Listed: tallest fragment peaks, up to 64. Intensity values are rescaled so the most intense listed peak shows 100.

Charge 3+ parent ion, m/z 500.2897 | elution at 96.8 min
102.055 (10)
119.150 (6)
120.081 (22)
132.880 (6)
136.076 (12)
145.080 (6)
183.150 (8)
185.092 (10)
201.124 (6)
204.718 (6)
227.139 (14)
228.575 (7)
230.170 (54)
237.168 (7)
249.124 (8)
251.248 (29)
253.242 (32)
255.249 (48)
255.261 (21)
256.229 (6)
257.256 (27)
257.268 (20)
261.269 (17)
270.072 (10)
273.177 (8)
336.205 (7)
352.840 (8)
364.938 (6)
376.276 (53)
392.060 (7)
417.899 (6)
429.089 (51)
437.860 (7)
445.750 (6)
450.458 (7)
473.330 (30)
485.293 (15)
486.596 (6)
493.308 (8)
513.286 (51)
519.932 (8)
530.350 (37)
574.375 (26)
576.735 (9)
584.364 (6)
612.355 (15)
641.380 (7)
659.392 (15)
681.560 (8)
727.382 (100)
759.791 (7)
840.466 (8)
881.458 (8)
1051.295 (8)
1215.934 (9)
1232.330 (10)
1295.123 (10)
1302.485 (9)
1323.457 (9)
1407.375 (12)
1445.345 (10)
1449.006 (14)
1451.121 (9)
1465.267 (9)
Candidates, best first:
#1 [TMT6plex]-GPEVDIEGPK[TMT6plex] (99%)
Modifications: a TMT 6/10/11-plex tag on the N-terminus and a TMT 6/10/11-plex tag on K10 | Elemental formula: C61[13C]8H113N13[15N]2O21 | Calculated monoisotopic mass: 1497.8445 Da | Error: +1.9 ppm | Matched intensity: 40% | Bond coverage: 7 of 9 | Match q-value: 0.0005 | Measured neutral mass: 1497.847 Da
Assignments:
b5 727.382
cleaved tag 230.170
y1 376.276
b3 513.286
y3 530.350
y2 473.330
y4 659.392
a3 485.293
b4 612.355
immonium E 102.055
b6 840.466
y4-H2O 641.380
y2++ 237.168
a4 584.364

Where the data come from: The sample was taken from Cyprinodon variegatus. Recorded for this sample: run type: fraction series; material: liver; sex: male; TMT mix: 5 ethinyl estradiol 100 ng/L pools and 5 solvent control (DMSO) pools; time: 7 days exposure. Peptides were generated by digestion with trypsin. Spectra from LTQ Orbitrap Elite.